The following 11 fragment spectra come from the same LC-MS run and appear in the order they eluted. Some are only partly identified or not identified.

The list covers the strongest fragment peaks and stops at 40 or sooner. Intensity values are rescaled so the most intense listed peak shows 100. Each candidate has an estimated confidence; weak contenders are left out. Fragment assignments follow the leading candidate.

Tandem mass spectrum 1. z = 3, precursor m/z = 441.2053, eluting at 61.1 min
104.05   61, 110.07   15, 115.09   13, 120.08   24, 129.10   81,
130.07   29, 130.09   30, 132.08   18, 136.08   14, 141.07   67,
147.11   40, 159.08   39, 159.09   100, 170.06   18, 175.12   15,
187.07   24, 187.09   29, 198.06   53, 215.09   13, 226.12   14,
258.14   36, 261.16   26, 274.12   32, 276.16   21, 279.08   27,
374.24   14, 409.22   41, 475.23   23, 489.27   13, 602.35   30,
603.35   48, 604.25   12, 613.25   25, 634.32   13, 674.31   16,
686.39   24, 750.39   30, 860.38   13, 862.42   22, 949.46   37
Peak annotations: 147.11 is y1 +K | 276.16 is y2 +E | 634.32 is y5 +SRD | 862.42 is y7 +S(fo)L | 949.46 is y8 +S | 475.23 is y8++ | 187.07 is b2 +AD | 129.10 is y1-H2O | 130.09 is y1-NH3 | 258.14 is y2-H2O | 187.09 is y3-H2O++ | 159.08 is a2 | 159.09 is W immonium
Suggested sequence: ADWSS(fo)LSRDEK 0.80

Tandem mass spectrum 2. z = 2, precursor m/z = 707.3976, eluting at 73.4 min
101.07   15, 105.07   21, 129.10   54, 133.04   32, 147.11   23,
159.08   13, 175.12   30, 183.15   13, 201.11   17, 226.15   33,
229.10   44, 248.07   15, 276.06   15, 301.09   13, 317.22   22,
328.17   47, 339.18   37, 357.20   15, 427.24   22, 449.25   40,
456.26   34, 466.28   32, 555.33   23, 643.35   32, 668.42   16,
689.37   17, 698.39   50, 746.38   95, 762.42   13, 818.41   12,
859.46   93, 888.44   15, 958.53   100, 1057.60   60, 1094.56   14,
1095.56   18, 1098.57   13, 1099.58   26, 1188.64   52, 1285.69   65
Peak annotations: 175.12 is y1 +R | 746.38 is y7 | 859.46 is y8 +L | 958.53 is y9 +V | 1057.60 is y10 +V | 1188.64 is y11 +M | 1285.69 is y12 +P | 643.35 is y12++ | 226.15 is b2 +KP | 357.20 is b3 +M | 456.26 is b4 +V | 555.33 is b5 +V | 668.42 is b6 +L | 339.18 is b3-H2O | 698.39 is precursor-H2O++ | 201.11 is internal-PM-CO | 229.10 is internal-PM | 328.17 is internal-PMV | 427.24 is internal-PMVV | 101.07 is Q immonium
Suggested sequence: KPMVVLGSS(fo)ALQR 0.45; or KPMVVLGS(fo)SALQR 0.45
The site of the modification is ambiguous.

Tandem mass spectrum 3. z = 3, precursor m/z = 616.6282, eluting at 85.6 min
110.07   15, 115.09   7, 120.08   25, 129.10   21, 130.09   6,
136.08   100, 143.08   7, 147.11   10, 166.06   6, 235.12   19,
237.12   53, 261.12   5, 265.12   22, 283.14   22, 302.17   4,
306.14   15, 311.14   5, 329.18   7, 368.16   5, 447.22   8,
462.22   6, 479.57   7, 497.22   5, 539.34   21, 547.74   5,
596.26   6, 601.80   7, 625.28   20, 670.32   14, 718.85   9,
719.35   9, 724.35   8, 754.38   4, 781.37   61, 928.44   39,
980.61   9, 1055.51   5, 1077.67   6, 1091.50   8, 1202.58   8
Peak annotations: 147.11 is y1 +K | 754.38 is y7 | 1055.51 is y10 +DVS | 1202.58 is y11 +F | 601.80 is y11++ | 670.32 is y12++ +H | 718.85 is y13++ +P | 479.57 is y13+++ | 265.12 is b2 +TY | 129.10 is y1-H2O | 130.09 is y1-NH3 | 237.12 is a2 | 235.12 is internal-PH | 283.14 is internal-YF-CO | 311.14 is internal-YF | 497.22 is internal-PHFD | 110.07 is H immonium | 120.08 is F immonium | 136.08 is Y immonium | 719.35 is y13++ M+1
Suggested sequence: TYFPHFDVSHGS(fo)AQVK 0.35

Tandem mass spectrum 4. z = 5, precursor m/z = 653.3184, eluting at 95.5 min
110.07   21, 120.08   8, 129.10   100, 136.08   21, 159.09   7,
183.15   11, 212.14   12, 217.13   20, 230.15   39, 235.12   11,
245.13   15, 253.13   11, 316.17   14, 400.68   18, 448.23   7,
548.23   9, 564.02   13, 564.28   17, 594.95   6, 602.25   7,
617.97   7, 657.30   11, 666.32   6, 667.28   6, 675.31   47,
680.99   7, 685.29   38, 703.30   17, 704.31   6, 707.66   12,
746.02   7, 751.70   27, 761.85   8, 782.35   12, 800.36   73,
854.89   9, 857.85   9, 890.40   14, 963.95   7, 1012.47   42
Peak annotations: no ion series assigned
Suggested sequence: unidentified

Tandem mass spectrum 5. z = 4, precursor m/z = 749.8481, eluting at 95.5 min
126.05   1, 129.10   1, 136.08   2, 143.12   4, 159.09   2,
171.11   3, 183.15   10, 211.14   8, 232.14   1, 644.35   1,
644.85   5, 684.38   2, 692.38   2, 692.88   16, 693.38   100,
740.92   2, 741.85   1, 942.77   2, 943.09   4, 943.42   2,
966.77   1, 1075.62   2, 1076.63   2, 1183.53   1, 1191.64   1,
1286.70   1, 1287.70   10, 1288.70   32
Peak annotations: 1183.53 is y10 | 741.85 is y12++ +WI | 942.77 is y25+++ | 171.11 is b2 +VA | 129.10 is y1-H2O | 143.12 is a2 | 136.08 is Y immonium | 159.09 is W immonium
Suggested sequence: VASEQSSHATC(cam)TVGVWIDAGS(fo)RYETEK 0.20; or VASEQSSHATC(cam)TVGVWIDAGSRYET(fo)EK 0.10
The site of the modification is ambiguous.

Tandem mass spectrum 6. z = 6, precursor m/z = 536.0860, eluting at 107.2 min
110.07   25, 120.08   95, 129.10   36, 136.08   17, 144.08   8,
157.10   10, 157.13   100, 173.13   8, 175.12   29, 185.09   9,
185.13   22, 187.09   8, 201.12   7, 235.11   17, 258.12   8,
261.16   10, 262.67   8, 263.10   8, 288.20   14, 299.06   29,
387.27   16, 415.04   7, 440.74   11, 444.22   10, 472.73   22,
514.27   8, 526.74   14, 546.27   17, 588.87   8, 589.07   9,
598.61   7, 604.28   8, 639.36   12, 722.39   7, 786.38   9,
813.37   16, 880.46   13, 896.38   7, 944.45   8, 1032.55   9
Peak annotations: 175.12 is y1 +R | 288.20 is y2 +I | 387.27 is y3 +V | 262.67 is y4++ +H | 639.36 is y5 +S(fo) | 786.38 is y6 +M(ox) | 444.22 is y7++ +T | 944.45 is y8 +G | 472.73 is y8++ | 546.27 is y9++ +F | 604.28 is y15+++ | 185.13 is b2 +AI | 722.39 is y6-CH4SO | 880.46 is y8-CH4SO | 440.74 is y8-CH4SO++ | 514.27 is y9-CH4SO++ | 157.13 is a2 | 157.10 is internal-SP-CO | 173.13 is internal-IS-CO | 185.09 is internal-SP | 201.12 is internal-IS | 235.11 is internal-DF-CO | 263.10 is internal-DF | 110.07 is H immonium | 120.08 is F immonium
Suggested sequence: AISPDKDNFHFEVKDDFDFGTM(ox)S(fo)HVIR 0.40

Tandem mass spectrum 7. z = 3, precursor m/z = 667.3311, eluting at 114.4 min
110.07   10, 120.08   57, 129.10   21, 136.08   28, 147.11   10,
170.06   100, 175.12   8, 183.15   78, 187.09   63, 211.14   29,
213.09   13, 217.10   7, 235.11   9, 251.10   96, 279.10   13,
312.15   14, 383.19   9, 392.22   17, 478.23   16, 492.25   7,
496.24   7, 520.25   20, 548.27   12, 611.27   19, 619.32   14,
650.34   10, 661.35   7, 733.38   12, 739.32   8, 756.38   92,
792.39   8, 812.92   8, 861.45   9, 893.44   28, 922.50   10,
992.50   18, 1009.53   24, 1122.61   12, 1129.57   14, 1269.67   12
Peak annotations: 147.11 is y1 +K | 548.27 is y5 | 661.35 is y6 +L | 792.39 is y7 +M | 893.44 is y8 +T | 992.50 is y9 +V | 1129.57 is y10 +H | 650.34 is y12++ +VA | 756.38 is y14++ +PD | 812.92 is y15++ +L | 861.45 is y16++ +P | 279.10 is b2 +DY | 129.10 is y1-H2O | 187.09 is y3-NH3++ | 251.10 is a2 | 183.15 is internal-PL-CO | 211.14 is internal-PL | 213.09 is internal-PD | 312.15 is internal-PDV | 383.19 is internal-PDVA | 520.25 is internal-PDVAH | 619.32 is internal-PDVAHV | 110.07 is H immonium | 136.08 is Y immonium
Suggested sequence: DYPLPDVAHVTMLSAS(fo)QK 0.45; or DYPLPDVAHVTMLS(fo)ASQK 0.45
The site of the modification is ambiguous.

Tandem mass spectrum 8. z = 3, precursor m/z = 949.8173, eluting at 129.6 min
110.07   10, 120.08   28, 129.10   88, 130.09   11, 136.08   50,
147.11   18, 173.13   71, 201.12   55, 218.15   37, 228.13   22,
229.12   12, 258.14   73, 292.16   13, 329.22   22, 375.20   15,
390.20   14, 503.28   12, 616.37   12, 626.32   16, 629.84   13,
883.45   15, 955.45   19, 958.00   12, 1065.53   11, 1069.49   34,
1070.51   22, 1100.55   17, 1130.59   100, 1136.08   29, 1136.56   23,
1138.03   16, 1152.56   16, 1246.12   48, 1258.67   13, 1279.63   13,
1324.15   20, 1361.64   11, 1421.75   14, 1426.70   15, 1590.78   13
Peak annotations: 147.11 is y1 +K | 218.15 is y2 +A | 390.20 is y4 +GD | 503.28 is y5 +L | 616.37 is y6 +L | 1130.59 is y11 | 1258.67 is y12 +K | 629.84 is y12++ | 1421.75 is y13 +Y | 1100.55 is y20++ | 1136.08 is y21++ +A | 1246.12 is y23++ +GY | 1324.15 is y25++ +GV | 201.12 is b2 +SL | 258.14 is b3 +G | 955.45 is b10 | 1069.49 is b11 +N | 1279.63 is b13 +PI | 1426.70 is b14 +F | 129.10 is y1-H2O | 130.09 is y1-NH3 | 173.13 is a2 | 292.16 is internal-YK | 120.08 is F immonium | 136.08 is Y immonium
Suggested sequence: SLGVGYAAVDNPIFYKPNTAMLLGDAK with a sodium ion in place of a proton (+21.982 Da) (unlocalised) 0.90

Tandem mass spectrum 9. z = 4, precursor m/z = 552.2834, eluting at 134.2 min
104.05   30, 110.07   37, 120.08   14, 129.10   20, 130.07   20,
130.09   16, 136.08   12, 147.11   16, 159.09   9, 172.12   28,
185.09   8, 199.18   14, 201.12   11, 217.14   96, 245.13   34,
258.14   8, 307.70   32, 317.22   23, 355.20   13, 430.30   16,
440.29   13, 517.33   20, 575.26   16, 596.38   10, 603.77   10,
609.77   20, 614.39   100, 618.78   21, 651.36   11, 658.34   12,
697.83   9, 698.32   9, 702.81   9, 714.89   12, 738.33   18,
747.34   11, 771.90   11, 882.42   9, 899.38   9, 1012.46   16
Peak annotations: 147.11 is y1 +K | 317.22 is y3 +GL | 430.30 is y4 +L | 517.33 is y5 +S | 614.39 is y6 +P | 307.70 is y6++ | 245.13 is b2 +ML | 899.38 is b8 | 1012.46 is b9 +L | 575.26 is b10++ +H | 618.78 is b11++ +S | 747.34 is b13++ +WA | 129.10 is y1-H2O | 130.09 is y1-NH3 | 596.38 is y6-H2O | 609.77 is b11-H2O++ | 702.81 is b12-H2O++ | 738.33 is b13-H2O++ | 217.14 is a2 | 185.09 is internal-PS | 201.12 is internal-IS | 258.14 is internal-SLG | 355.20 is internal-AVPS | 104.05 is M immonium | 110.07 is H immonium | 159.09 is W immonium
Suggested sequence: MLISSEDVLHSWAVPSLGLK plus an aluminium ion in place of three protons (+23.958 Da), site not determined 0.90

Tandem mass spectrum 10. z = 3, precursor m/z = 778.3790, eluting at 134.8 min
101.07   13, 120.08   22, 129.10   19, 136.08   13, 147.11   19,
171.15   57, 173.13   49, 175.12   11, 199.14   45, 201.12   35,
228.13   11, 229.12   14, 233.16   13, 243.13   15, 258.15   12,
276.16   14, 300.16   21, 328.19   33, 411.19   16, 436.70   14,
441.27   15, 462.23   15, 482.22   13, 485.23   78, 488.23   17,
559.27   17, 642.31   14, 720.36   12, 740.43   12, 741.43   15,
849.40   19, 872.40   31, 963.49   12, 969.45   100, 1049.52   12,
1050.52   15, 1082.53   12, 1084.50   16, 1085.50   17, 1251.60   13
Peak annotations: 147.11 is y1 +K | 276.16 is y2 +E | 488.23 is y4 +PS(fo) | 559.27 is y5 +A | 872.40 is y8 +PTD | 436.70 is y8++ | 969.45 is y9 +P | 485.23 is y9++ | 1082.53 is y10 +L | 201.12 is b2 +SL | 1251.60 is b11 | 129.10 is y1-H2O | 258.15 is y2-H2O | 173.13 is a2 | 229.12 is internal-LD | 243.13 is internal-LE | 411.19 is internal-PPTD | 482.22 is internal-PPTDA | 120.08 is F immonium
Suggested sequence: SLESFLDC(cam)SLVLPPTDAPS(fo)EK 0.40

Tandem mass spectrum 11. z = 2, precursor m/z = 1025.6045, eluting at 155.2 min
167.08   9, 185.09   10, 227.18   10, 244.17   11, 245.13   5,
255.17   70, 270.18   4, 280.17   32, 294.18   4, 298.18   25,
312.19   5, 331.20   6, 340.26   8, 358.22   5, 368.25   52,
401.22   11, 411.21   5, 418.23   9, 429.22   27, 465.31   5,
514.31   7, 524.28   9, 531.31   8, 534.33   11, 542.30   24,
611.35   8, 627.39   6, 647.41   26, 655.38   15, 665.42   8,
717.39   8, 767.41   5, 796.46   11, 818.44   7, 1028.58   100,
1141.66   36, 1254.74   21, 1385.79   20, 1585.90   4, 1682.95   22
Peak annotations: 244.17 is y2 +PK | 331.20 is y3 +S | 418.23 is y4 +S | 531.31 is y5 +L | 717.39 is y6 +W | 818.44 is y7 +T | 1028.58 is y9 +PL | 1141.66 is y10 +L | 1254.74 is y11 +L | 1385.79 is y12 +M | 1585.90 is y14 +SL | 1682.95 is y15 +P | 255.17 is b2 +(fo)-II | 368.25 is b3 +L | 465.31 is b4 +P | 665.42 is b6 +SL | 796.46 is b7 +M | 534.33 is b5-H2O | 647.41 is b6-H2O | 227.18 is a2 | 340.26 is a3 | 167.08 is internal-PS-H2O | 185.09 is internal-PS | 245.13 is internal-LM | 280.17 is internal-LPS-H2O | 294.18 is internal-PLT-H2O | 298.18 is internal-LPS | 312.19 is internal-PLT | 358.22 is internal-LML | 401.22 is internal-LTW | 429.22 is internal-PSLM | 542.30 is internal-PSLML | 611.35 is internal-PLTWL | 655.38 is internal-PSLMLL
Suggested sequence: (fo)-IILPSLMLLPLTWLSSPK 0.90

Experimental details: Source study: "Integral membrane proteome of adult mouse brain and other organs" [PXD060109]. The analysed material came from Mus musculus. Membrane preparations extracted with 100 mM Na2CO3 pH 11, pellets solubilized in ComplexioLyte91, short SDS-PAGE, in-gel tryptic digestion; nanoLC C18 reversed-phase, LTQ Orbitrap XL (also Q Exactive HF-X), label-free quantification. Recorded for this sample: genotype: wild type; material: heart; extract: integral membrane fraction (carbonate-extracted); time: adult. Protease used: trypsin.